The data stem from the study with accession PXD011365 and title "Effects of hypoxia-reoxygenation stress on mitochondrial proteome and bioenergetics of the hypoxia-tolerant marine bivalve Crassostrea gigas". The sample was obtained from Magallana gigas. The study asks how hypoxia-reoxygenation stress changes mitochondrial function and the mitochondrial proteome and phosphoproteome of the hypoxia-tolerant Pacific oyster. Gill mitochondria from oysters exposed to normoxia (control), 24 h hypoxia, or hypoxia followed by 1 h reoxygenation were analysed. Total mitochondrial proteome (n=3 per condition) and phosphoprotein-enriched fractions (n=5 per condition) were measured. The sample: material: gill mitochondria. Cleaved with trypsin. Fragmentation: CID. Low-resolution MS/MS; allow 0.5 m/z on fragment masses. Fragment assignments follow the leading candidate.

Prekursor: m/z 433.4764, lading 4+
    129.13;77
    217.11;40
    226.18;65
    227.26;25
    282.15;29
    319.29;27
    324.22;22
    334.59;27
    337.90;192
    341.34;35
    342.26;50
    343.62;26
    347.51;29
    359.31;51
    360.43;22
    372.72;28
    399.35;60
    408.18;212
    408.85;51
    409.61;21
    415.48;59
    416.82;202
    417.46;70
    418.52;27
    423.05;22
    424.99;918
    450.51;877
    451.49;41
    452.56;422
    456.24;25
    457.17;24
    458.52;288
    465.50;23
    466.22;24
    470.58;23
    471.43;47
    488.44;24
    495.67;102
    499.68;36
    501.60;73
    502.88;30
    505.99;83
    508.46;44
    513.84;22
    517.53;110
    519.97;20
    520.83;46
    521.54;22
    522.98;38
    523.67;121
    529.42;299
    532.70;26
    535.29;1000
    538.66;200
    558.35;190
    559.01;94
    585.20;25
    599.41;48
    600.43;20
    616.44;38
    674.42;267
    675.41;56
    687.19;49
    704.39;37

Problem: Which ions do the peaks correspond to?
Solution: 319.29: y3, 674.42: y6, 450.51: y8²⁺, 558.35: y10²⁺, 458.52: y12³⁺, 535.29: y14³⁺, 359.31: b3, 616.44: b5, 416.82: b7²⁺, 529.42: b9²⁺, 505.99: y9-H2O²⁺, 337.90: y6²⁺ or y9-H2O³⁺, 408.18: b7-NH3²⁺ or b7-H2O²⁺, 675.41: y6+i

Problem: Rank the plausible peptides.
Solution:
#1 KTEEKSEPKPEETAK [high]

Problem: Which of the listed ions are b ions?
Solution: b3, b5, b7 and b9.

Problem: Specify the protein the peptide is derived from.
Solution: EF-hand domain-containing protein (A0A8W8IG65), residues 654 to 668; it is shared, with other genes numbering 2.

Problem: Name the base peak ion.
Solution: m/z 535.29 corresponds to y14³⁺, i.e. the last 14 residues (TEEKSEPKPEETAK), charge 3+.

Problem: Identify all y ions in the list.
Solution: y3, y6, y8, y10, y12 and y14.